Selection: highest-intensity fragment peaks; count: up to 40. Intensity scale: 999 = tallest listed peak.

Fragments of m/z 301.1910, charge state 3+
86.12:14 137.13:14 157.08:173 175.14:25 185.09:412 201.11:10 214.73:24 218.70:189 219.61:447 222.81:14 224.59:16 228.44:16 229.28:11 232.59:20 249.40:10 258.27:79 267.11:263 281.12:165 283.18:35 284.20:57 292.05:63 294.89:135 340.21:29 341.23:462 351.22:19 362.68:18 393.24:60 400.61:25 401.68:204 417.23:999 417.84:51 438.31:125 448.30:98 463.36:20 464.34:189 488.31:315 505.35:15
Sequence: VK[Label:13C(6)15N(2)]DLPGVR[Label:13C(6)15N(4)]
Confidence in the match: 0.99
Modified residues: a heavy SILAC label on K2 and a heavy SILAC label on R8
Calculated monoisotopic mass: 900.5512 Da
Error: +0.0 ppm
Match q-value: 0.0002
Protein match: Small ribosomal subunit protein uS12 (rpsL, A6QEJ7)
Position in protein: 100-107
Species: Staphylococcus aureus
Neutral mass: 900.551 Da
Ion assignments: 185.09 (y(1)), 219.61 (y(4)^2), 232.59 (b(4)^2), 267.11 (y(2)-17 or y(5)-18^2), 281.12 (b(5)^2), 284.20 (y(2)), 341.23 (y(3)), 401.68 (y(7)^2), 438.31 (y(4)), 464.34 (b(4))

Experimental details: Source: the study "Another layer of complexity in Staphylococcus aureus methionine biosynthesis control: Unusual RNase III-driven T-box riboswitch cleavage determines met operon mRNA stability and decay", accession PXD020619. Species of origin: Staphylococcus aureus subsp. aureus str. Newman. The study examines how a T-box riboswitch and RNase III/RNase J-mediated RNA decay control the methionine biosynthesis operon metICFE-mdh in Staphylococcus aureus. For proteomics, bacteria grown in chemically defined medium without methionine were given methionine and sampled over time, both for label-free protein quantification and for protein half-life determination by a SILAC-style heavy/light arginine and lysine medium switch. Sample conditions: strain: Newman; material: cells; medium: chemically defined medium without methionine; treatment: methionine addition after methionine deprivation; dose: 10 mM methionine. Protein cleavage by trypsin. MS2 resolution: low (0.5 m/z tolerance).